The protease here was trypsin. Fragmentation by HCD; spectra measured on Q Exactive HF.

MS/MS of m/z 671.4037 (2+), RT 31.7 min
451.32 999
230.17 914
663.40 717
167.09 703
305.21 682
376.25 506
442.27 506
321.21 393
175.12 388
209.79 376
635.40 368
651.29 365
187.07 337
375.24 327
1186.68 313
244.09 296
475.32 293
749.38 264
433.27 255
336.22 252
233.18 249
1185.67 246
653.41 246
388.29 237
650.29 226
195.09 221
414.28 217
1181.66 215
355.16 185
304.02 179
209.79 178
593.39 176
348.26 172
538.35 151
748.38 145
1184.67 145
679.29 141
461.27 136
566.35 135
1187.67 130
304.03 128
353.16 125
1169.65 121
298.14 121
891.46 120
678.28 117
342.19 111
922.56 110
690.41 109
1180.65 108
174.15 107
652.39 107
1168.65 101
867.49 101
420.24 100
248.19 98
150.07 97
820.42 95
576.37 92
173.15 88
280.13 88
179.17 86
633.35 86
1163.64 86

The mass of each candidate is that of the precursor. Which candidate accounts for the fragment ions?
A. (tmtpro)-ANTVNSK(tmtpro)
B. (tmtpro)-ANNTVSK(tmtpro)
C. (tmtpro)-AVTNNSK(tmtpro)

Best fit: C
Ion types: b and y; matched: 5 for A, 3 for B and 8 for C.

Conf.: firm
Annotation:
- y1, 451.32
- tag ion, 305.21
- b1, 376.25
- b2, 475.32
- a1, 348.26
- y2, 538.35
- b4, 690.41
- y3, 652.39
- y5, 867.49
- b3, 576.37